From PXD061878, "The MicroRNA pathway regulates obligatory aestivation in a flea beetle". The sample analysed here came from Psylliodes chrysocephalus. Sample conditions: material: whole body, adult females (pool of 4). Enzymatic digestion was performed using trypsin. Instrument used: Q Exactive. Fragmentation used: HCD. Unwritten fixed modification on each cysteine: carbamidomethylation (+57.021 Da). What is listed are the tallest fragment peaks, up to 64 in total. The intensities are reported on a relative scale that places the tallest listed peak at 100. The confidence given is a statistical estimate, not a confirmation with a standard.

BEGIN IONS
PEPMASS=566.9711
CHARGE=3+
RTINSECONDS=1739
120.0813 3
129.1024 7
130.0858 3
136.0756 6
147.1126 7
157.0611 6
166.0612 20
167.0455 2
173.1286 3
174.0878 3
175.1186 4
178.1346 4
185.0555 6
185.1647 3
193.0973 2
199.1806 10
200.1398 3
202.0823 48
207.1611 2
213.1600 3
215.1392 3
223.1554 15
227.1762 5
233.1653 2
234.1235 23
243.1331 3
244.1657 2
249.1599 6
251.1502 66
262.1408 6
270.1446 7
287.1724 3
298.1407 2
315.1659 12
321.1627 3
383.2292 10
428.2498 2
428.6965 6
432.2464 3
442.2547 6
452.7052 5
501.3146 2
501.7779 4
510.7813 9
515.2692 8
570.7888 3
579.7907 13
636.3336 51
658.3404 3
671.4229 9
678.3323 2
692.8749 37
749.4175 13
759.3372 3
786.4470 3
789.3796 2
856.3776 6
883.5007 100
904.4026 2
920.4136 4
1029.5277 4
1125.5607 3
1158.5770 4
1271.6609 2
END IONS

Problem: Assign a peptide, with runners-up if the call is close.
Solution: SNIILESQRPEGLDK - high, 99%

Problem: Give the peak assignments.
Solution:
y1 147.1126
y2 262.1408
y4 432.2464
y6 658.3404
y9 1029.5277
y9 2+ 515.2692
y10 1158.5770
y10 2+ 579.7907
y11 1271.6609
y11 2+ 636.3336
y12 2+ 692.8749
y13 2+ 749.4175
b2 202.0823
b3 315.1659
b4 428.2498
y1-H2O 129.1024
y1-NH3 130.0858
y6-NH3 2+ 321.1627
y10-H2O 2+ 570.7888
b2-NH3 185.0555
b3-NH3 298.1407
a2 174.0878
a3 287.1724

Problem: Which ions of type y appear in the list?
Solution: y1, y2, y4, y6, y9, y10, y11, y12 and y13.

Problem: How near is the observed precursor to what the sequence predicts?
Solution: -2.0 ppm, based on a calculated m/z of 566.9722.

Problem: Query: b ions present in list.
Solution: b2, b3 and b4.

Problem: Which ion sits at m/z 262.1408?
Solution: Identity of m/z 262.1408: y2 - the last 2 residues (DK), charge 1+.